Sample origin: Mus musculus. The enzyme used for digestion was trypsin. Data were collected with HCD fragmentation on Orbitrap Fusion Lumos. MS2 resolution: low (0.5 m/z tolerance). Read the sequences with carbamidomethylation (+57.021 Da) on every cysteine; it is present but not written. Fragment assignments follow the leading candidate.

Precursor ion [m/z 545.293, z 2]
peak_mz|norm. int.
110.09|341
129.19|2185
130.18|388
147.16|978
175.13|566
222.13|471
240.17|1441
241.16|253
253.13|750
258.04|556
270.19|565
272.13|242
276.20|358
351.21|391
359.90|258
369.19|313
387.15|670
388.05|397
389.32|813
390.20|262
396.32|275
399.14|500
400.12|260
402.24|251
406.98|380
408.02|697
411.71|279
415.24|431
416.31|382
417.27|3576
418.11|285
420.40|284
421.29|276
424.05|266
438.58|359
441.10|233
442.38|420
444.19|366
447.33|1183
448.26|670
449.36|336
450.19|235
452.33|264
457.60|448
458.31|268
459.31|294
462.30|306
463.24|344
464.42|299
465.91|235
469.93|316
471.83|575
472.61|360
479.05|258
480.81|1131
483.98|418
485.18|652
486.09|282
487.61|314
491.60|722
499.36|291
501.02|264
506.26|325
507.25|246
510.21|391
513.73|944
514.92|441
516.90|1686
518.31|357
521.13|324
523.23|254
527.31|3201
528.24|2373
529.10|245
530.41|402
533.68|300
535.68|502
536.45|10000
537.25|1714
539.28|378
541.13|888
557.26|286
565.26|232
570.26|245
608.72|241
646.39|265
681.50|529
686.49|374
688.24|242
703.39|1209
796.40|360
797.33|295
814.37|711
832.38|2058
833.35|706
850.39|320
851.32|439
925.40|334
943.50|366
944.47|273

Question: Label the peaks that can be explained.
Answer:
y1-H2O+	129.19
y1+	147.16
b2-H2O+	240.17
y2+	276.20
b3-H2O+	369.19
b3+	387.15
y3+	389.32
y3+ isotope	390.20
b4+	444.19
y8++	480.81
prec-H2O++	536.45
y5+	646.39
y6+	703.39
b7-H2O+	796.40
y7+	832.38
y7+ isotope	833.35
b8-H2O+	925.40

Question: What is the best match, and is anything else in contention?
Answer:
#1 EKEGEKLEK (0.99)